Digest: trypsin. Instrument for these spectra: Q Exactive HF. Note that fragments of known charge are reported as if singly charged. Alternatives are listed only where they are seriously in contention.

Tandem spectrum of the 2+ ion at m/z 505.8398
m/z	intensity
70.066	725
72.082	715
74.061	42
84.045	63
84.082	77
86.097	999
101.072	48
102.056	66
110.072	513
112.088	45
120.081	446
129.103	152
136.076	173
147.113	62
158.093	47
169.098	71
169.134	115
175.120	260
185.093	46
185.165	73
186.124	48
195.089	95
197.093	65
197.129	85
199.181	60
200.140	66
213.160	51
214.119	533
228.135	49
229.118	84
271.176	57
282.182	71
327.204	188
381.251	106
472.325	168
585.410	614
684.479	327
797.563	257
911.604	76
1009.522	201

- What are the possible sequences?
  1. VNLVLAILR - very strong

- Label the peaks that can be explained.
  {"86.097": "imm L/I", "72.082": "imm V", "585.410": "y5", "214.119": "b2", "684.479": "y6", "175.120": "y1", "797.563": "y7", "327.204": "b3", "472.325": "y4", "911.604": "y8", "185.165": "LV-CO internal", "200.140": "NL-CO internal", "197.093": "b2-NH3", "271.176": "y2-NH3", "213.160": "LV internal", "228.135": "NL internal", "186.124": "a2", "158.093": "y1-NH3", "112.088": "imm R-NH3"}

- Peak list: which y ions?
  y1, y4, y5, y6, y7 and y8.

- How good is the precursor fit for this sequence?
  The calculated m/z equals 505.8397; accordingly, the error equals +0.2 ppm.

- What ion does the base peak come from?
  Peak m/z 86.097 -> imm L/I: the immonium ion of leucine or isoleucine.